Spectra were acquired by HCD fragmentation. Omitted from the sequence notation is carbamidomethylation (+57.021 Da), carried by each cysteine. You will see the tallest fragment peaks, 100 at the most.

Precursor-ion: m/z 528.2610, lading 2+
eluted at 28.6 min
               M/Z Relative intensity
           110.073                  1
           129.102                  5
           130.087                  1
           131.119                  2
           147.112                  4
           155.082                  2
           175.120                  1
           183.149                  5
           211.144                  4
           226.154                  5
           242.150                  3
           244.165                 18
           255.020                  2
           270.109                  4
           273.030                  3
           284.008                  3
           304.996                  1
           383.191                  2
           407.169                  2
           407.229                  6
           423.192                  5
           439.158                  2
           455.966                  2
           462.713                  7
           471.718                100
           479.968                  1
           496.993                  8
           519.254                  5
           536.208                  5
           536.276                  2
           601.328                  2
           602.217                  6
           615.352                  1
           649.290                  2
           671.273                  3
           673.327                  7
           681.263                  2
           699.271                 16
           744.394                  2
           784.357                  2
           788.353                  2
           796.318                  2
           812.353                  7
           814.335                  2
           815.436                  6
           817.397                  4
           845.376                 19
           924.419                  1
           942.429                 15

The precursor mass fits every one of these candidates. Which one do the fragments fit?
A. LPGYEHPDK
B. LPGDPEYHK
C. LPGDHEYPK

Candidate C: LPGDHEYPK.

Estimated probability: 0.99
Fragment matches:
- 110.073: immonium H
- 129.102: y1-H2O
- 130.087: y1-NH3
- 147.112: y1
- 155.082: internal-PG
- 183.149: a2
- 211.144: b2
- 226.154: y2-H2O
- 244.165: y2
- 270.109: internal-PGD
- 383.191: b4
- 407.169: internal-PGDH
- 407.229: y3
- 423.192: y7^2+
- 439.158: internal-GDHE
- 462.713: y8-H2O^2+
- 471.718: y8^2+
- 519.254: p-H2O^2+
- 536.208: internal-PGDHE
- 649.290: b6
- 673.327: y5
- 699.271: internal-PGDHEY
- 784.357: a7
- 788.353: y6
- 812.353: b7
- 845.376: y7
- 924.419: y8-H2O
- 942.429: y8